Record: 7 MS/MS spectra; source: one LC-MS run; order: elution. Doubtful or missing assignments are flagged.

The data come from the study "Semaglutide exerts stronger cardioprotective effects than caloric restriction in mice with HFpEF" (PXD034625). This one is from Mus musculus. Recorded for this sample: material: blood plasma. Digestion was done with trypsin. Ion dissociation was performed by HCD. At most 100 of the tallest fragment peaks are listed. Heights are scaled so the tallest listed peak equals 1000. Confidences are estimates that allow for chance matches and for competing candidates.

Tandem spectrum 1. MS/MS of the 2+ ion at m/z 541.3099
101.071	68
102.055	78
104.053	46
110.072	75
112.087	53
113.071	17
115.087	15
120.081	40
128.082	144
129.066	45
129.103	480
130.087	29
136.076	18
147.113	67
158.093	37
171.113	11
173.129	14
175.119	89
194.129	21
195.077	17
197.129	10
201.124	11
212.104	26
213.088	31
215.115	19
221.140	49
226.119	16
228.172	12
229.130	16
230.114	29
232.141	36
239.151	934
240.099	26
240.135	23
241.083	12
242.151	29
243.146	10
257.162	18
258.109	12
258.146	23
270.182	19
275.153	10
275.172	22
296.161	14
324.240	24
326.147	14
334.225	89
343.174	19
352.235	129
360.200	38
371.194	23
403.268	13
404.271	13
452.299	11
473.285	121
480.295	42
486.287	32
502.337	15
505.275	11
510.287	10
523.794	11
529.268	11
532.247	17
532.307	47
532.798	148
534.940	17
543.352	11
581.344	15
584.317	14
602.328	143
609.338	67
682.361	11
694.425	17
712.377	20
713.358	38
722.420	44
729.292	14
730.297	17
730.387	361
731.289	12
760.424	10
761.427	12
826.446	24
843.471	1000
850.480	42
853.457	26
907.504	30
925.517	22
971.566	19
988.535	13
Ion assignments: -
Suggested sequence: no confident match

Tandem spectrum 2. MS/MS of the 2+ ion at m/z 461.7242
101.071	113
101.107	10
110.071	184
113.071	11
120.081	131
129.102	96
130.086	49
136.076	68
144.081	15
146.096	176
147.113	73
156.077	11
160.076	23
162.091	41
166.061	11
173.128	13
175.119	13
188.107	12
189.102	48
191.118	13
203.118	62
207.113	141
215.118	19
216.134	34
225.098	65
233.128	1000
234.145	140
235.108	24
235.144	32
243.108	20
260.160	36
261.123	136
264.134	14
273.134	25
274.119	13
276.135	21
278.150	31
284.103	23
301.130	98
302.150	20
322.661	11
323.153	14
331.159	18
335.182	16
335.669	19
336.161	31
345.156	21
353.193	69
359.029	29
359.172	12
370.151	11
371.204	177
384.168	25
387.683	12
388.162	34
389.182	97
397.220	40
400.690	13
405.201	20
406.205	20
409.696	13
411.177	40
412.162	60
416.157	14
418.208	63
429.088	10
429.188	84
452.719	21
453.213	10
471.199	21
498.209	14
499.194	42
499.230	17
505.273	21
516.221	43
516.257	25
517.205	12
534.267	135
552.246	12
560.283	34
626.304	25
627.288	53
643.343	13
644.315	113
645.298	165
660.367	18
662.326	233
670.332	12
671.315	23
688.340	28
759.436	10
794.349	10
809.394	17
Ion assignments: 147.113 -> y1 +K | 234.145 -> y2 +S | 371.204 -> y3 +H | 534.267 -> y4 +Y | 662.326 -> y5 +Q | 809.394 -> y6 +F | 405.201 -> y6²⁺ | 261.123 -> b2 +(+26.02)-SF | 389.182 -> b3 +Q | 552.246 -> b4 +Y | 345.156 -> b5²⁺ +H | 129.102 -> y1-H2O | 130.086 -> y1-NH3 | 216.134 -> y2-H2O | 353.193 -> y3-H2O | 516.257 -> y4-H2O | 644.315 -> y5-H2O | 645.298 -> y5-NH3 | 322.661 -> y5-H2O²⁺ | 323.153 -> y5-NH3²⁺ | 233.128 -> a2 | 452.719 -> prec-H2O²⁺ | 453.213 -> prec-NH3²⁺ | 225.098 -> int HS | 273.134 -> int YH-CO | 276.135 -> int FQ | 301.130 -> int YH | 370.151 -> int YHS-H2O | 388.162 -> int YHS | 429.188 -> int QYH | 516.221 -> int QYHS | 101.071 -> Q immonium | 101.107 -> K immonium | 110.071 -> H immonium | 120.081 -> F immonium | 136.076 -> Y immonium
Suggested sequence: (+26.02)-SFQYHSK
Probability correct: 0.85
Also possible: another sequence or form - 0.15

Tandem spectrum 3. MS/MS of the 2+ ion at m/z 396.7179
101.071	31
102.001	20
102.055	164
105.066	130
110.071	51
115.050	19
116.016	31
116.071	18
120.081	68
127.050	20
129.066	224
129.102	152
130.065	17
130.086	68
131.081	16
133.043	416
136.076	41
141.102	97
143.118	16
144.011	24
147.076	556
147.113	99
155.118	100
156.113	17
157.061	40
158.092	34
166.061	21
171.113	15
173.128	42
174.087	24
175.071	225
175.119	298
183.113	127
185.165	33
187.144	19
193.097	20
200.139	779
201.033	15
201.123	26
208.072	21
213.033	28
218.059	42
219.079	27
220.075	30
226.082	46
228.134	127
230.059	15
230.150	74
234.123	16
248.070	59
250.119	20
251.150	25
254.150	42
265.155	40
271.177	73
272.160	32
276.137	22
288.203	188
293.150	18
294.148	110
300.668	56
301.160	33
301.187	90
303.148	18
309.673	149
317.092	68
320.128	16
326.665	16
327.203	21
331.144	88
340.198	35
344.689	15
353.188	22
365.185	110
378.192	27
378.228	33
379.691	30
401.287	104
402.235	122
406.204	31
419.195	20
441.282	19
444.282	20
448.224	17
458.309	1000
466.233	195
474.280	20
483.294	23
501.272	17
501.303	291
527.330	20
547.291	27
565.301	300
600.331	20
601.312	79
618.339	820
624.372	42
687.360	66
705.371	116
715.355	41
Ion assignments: 147.113 -> y1 +K | 294.148 -> y2 +M(+15.99) | 365.185 -> y3 +A | 466.233 -> y4 +T | 565.301 -> y5 +V | 228.134 -> b2 +NI | 327.203 -> b3 +V | 129.102 -> y1-H2O | 130.086 -> y1-NH3 | 230.150 -> y2-CH4SO | 276.137 -> y2-H2O | 301.187 -> y3-CH4SO | 402.235 -> y4-CH4SO | 448.224 -> y4-H2O | 501.303 -> y5-CH4SO | 547.291 -> y5-H2O | 200.139 -> a2
Suggested sequence: NIVTAM(+15.99)K
Probability correct: 0.80
Also possible: another sequence or form - 0.20

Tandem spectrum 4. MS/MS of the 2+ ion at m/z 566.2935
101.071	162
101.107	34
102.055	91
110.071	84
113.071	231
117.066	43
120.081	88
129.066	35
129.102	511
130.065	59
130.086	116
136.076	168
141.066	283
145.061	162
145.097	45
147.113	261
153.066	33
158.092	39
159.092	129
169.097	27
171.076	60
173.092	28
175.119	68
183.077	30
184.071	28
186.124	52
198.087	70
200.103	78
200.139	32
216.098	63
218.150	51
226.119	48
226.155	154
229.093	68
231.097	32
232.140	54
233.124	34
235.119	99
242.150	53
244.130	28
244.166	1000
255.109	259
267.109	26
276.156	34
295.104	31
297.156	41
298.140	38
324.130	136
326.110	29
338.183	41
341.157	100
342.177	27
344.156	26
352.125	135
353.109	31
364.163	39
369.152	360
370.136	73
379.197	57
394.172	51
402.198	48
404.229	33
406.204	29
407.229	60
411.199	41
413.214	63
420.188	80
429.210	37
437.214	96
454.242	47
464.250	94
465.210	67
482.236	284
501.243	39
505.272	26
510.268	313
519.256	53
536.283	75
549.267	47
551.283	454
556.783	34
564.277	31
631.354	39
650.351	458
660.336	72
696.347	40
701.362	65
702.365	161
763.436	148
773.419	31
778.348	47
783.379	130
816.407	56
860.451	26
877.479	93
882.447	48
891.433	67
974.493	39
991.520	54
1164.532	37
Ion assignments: 147.113 -> y1 +K | 244.166 -> y2 +P | 407.229 -> y3 +Y | 464.250 -> y4 +G | 551.283 -> y5 +S | 650.351 -> y6 +V | 763.436 -> y7 +L | 877.479 -> y8 +N | 991.520 -> y9 +N | 141.066 -> b2 +(+26.02)-GG | 255.109 -> b3 +N | 369.152 -> b4 +N | 482.236 -> b5 +L | 129.102 -> y1-H2O | 130.086 -> y1-NH3 | 226.155 -> y2-H2O | 860.451 -> y8-NH3 | 974.493 -> y9-NH3 | 352.125 -> b4-NH3 | 465.210 -> b5-NH3 | 564.277 -> b6-NH3 | 113.071 -> a2 | 341.157 -> a4 | 454.242 -> a5 | 117.066 -> int SG-CO | 145.061 -> int SG | 226.119 -> int VSG-H2O | 229.093 -> int NN | 244.130 -> int VSG | 342.177 -> int NNL | 101.107 -> K immonium | 136.076 -> Y immonium
Suggested sequence: (+26.02)-GGNNLVSGYPK
Probability correct: 0.85
Also possible: another sequence or form - 0.15

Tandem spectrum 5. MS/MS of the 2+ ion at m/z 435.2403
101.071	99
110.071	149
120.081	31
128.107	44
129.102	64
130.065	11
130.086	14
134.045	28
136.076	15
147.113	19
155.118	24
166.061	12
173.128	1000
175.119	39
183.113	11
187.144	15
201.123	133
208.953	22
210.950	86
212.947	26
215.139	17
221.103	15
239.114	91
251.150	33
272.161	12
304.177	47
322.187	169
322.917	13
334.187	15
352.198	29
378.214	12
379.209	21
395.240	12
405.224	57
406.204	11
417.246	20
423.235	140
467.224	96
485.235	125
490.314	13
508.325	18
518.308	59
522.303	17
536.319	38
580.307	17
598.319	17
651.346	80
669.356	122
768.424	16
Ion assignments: 134.045 -> y1 +D | 485.235 -> y4 +HTL | 598.319 -> y5 +I | 669.356 -> y6 +A | 768.424 -> y7 +V | 201.123 -> b2 +TV | 272.161 -> b3 +A | 522.303 -> b5 +IH | 467.224 -> y4-H2O | 580.307 -> y5-H2O | 651.346 -> y6-H2O | 183.113 -> b2-H2O | 173.128 -> a2 | 187.144 -> int TL-CO | 215.139 -> int TL | 221.103 -> int HT-H2O | 239.114 -> int HT | 251.150 -> int IH | 322.187 -> int AIH | 334.187 -> int IHT-H2O | 352.198 -> int IHT | 423.235 -> int AIHT | 110.071 -> H immonium
Suggested sequence: TVAIHTLD
Probability correct: 0.99
Also possible: nothing close

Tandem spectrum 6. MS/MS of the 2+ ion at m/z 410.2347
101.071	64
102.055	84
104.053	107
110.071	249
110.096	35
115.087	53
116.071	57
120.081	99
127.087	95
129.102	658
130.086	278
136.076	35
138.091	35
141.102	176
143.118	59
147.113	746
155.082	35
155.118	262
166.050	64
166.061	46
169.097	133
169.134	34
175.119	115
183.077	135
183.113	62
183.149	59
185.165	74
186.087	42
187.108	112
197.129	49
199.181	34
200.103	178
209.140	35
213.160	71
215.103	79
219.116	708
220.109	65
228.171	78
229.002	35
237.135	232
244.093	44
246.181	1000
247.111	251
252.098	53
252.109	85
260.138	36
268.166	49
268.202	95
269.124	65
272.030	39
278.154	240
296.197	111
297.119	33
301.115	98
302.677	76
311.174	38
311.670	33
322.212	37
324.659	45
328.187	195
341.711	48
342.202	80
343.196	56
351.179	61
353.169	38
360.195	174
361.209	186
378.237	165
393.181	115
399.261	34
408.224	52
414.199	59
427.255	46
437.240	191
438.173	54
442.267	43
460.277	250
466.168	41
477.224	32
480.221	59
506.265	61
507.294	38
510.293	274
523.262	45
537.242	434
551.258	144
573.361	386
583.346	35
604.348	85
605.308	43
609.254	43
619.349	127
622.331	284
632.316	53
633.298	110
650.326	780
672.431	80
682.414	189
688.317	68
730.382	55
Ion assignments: 147.113 -> y1 +K | 246.181 -> y2 +V | 361.209 -> y3 +D | 460.277 -> y4 +V | 573.361 -> y5 +I | 672.431 -> y6 +V | 247.111 -> b2 +M(+15.99)V | 360.195 -> b3 +I | 129.102 -> y1-H2O | 130.086 -> y1-NH3 | 228.171 -> y2-H2O | 343.196 -> y3-H2O | 442.267 -> y4-H2O | 183.113 -> b2-CH4SO | 296.197 -> b3-CH4SO | 510.293 -> b5-CH4SO | 219.116 -> a2 | 378.237 -> prec-CH4SO²⁺ | 328.187 -> int IVD | 427.255 -> int VIVD | 104.053 -> M immonium
Suggested sequence: M(+15.99)VIVDVK
Probability correct: 0.99
Also possible: nothing close

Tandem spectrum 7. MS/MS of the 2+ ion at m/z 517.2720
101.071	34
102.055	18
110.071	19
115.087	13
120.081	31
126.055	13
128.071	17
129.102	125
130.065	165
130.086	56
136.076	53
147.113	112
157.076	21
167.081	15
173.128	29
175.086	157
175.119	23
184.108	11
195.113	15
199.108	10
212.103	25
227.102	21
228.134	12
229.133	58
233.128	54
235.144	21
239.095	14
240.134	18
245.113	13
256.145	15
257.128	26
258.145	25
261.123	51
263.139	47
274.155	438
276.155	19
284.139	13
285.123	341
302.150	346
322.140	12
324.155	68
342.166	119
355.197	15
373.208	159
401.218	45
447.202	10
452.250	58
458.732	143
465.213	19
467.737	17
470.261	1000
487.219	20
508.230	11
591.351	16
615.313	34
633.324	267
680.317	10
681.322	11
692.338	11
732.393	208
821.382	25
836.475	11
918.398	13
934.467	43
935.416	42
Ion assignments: 147.113 -> y1 +K | 276.155 -> y2 +E | 373.208 -> y3 +P | 470.261 -> y4 +P | 633.324 -> y5 +Y | 732.393 -> y6 +V | 934.467 -> y7 +W(+15.99) | 467.737 -> y7²⁺ | 302.150 -> b2 +VW(+15.99) | 401.218 -> b3 +V | 129.102 -> y1-H2O | 130.086 -> y1-NH3 | 258.145 -> y2-H2O | 355.197 -> y3-H2O | 452.250 -> y4-H2O | 615.313 -> y5-H2O | 458.732 -> y7-H2O²⁺ | 284.139 -> b2-H2O | 274.155 -> a2 | 195.113 -> int PP | 199.108 -> int PE-CO | 227.102 -> int PE | 233.128 -> int YP-CO | 235.144 -> int VY-CO | 261.123 -> int YP | 263.139 -> int VY | 324.155 -> int PPE | 465.213 -> int W(+15.99)VY | 487.219 -> int YPPE | 102.055 -> E immonium | 136.076 -> Y immonium
Suggested sequence: VW(+15.99)VYPPEK
Probability correct: 0.90
Also possible: nothing close